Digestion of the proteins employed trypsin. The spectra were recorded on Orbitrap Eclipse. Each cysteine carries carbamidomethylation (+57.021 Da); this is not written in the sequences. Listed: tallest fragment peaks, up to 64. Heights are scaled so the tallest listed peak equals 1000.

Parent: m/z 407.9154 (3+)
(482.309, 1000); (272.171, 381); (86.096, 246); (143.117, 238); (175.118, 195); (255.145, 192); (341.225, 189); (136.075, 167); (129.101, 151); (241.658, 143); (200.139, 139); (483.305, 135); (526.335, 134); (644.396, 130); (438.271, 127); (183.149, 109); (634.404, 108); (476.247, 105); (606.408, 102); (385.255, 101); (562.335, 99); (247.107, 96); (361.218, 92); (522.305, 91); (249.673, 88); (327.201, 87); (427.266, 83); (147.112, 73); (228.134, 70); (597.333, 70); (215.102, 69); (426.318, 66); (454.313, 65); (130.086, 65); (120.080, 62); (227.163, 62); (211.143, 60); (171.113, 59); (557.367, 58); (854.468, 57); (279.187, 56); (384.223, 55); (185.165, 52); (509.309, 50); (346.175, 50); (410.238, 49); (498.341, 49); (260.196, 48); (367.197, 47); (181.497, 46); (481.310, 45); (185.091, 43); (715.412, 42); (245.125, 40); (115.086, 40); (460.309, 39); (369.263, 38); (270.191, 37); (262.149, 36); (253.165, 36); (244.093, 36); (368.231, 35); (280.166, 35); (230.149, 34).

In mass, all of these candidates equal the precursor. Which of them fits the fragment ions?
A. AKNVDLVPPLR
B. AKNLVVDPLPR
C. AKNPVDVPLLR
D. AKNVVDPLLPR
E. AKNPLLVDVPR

Answer: B
Matched b and y ions by option: 5 for A, 9 for B, 4 for C, 6 for D and 3 for E.

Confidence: confident, 99%
Annotation: 86.096 [L/I immonium], 175.118 [y1], 183.149 [internal PL-CO], 200.139 [b2], 211.143 [internal PL], 215.102 [internal VD], 228.134 [internal NL], 241.658 [y4++], 255.145 [y2-NH3], 272.171 [y2], 327.201 [internal NLV], 368.231 [y3-NH3], 385.255 [y3], 410.238 [b4-NH3], 427.266 [b4], 482.309 [y4], 498.341 [a5], 509.309 [b5-NH3], 526.335 [b5], 597.333 [y5]
Likely interfering peptide: VLRPPALDVSR, 3+, precursor 408.25. Ions: 262.149 [y2], 361.218 [y3], 369.263 [b3], 476.247 [y4], 634.404 [b6], 854.468 [y8]